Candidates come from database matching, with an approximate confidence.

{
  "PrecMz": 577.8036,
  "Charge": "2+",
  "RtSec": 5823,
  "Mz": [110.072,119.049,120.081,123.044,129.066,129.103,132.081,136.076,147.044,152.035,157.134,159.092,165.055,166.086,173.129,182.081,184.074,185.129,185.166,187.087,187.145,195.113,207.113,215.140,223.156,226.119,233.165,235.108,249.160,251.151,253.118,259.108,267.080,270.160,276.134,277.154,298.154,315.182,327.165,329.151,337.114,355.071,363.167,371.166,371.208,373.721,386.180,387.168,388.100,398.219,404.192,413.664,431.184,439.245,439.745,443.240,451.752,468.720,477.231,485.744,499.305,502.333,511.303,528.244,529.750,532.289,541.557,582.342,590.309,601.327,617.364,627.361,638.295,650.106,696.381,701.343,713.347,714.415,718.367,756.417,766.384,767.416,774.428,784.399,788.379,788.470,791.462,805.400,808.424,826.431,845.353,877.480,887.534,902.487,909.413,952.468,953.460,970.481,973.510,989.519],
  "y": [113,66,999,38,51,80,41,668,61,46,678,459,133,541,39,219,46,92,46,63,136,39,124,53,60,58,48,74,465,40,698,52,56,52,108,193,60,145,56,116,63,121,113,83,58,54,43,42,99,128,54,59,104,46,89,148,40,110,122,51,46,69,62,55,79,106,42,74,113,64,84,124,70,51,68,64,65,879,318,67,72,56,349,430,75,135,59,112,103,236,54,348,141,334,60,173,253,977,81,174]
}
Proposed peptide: ALWKQFQSF (confidence 99%)
Elemental formula: C57H79N13O13 | Mass error: +0.5 ppm | Bonds covered: 7 of 8 | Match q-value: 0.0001 | Protein match: Interleukin-32 (IL32, P24001) | Residues: 189-197 | Species: Homo sapiens | Order not shown by the fragments: A1-L2
Fragment matches: 120.081 [imm F]; 157.134 [a2]; 159.092 [imm W]; 166.086 [y1]; 185.129 [b2]; 235.108 [y2-H2O]; 253.118 [y2]; 276.134 [internal QF]; 315.182 [internal WK]; 363.167 [y3-H2O]; 371.208 [b3]; 404.192 [internal QFQ]; 443.240 [b7-NH3²⁺]; 451.752 [b7²⁺]; 477.231 [y7-NH3²⁺]; 485.744 [y7²⁺]; 499.305 [b4]; 528.244 [y4]; 532.289 [internal KQFQ]; 590.309 [internal WKQF]; 627.361 [b5]; 638.295 [y5-H2O]; 756.417 [b6-H2O]; 766.384 [y6-H2O]; 774.428 [b6]; 784.399 [y6]; 902.487 [b7]; 952.468 [y7-H2O]; 953.460 [y7-NH3]; 970.481 [y7]; 989.519 [b8]
Probable second peptide in the scan: YLYPDITRL (2+), giving 277.154 [b2]; 502.333 [y4]; 617.364 [y5]; 714.415 [y6]; 877.480 [y7]

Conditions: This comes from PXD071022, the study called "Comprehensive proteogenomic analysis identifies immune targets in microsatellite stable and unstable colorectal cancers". Sample: Homo sapiens. Experimental condition: material: primary tumor tissue (colon); clinical group: colorectal adenocarcinoma; extract: HLA class I peptides (W6/32 immunoprecipitation). Protease digestion: not performed. What were the spectra measured on? Orbitrap Ascend.